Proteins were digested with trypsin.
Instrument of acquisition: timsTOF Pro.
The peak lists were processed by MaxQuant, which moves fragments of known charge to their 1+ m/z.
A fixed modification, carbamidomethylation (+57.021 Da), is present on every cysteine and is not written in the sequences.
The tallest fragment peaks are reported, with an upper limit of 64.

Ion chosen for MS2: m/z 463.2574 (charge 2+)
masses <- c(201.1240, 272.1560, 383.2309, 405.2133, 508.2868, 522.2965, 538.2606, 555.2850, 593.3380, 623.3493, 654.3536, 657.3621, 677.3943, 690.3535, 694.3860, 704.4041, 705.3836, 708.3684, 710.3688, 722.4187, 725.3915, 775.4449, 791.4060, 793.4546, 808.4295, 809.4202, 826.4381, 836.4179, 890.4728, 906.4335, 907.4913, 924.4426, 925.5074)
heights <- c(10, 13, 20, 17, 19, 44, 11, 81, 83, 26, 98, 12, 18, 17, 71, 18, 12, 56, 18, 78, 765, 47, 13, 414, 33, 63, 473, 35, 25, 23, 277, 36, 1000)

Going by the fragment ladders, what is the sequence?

The precursor at m/z 463.2574, charge 2+, has a neutral mass of 924.500 Da.

y-ion series, C-terminus onward, starting at 19.018 (water plus a proton):
y ion 555.2850: +536.2672 = a stretch of undetermined residues
y ion 654.3536: +99.0686 = V
y ion 725.3915: +71.0379 = A
y ion 826.4381: +101.0466 = T
Final y -> MH+: 99.07 = V

b ladder (N-terminus first), start = proton (1.007):
b2 201.1240: +200.1167 = possibly L/I + S, or T + V (order not shown)
b3 272.1560: +71.0320 = A
b5 508.2868: +236.1308 = possibly H + V (order not shown)
b ion 722.4187: +214.1319 = possibly L/I + T (order not shown)
b ion 793.4546: +71.0359 = A
Step from the final b ion to the whole peptide (MH+ - H2O): 114.04 = N

Across the two ladders, b 508.2868 to the complement of y 555.2850: 137.06 = H

The steps fix VTAVH(214.1319 Da)AN, where a mass stands for residues that they leave open.

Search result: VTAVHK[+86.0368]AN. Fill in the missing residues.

214.1319 Da is K[+86.0368], whose residues add up to 214.132.
Calculated mass 924.503 Da; observed 924.500 Da.

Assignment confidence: very likely
Interpreted peaks: 201.1240 is b2+, 272.1560 is b3+, 405.2133 is y7-NH3++, 508.2868 is b5+, 538.2606 is y4-NH3+, 555.2850 is y4+, 654.3536 is y5+, 704.4041 is b6-H2O+, 705.3836 is b6-NH3+, 708.3684 is y6-NH3+, 722.4187 is b6+, 725.3915 is y6+, 775.4449 is b7-H2O+, 793.4546 is b7+, 808.4295 is y7-H2O+, 809.4202 is y7-NH3+, 826.4381 is y7+, 925.5074 is precursor+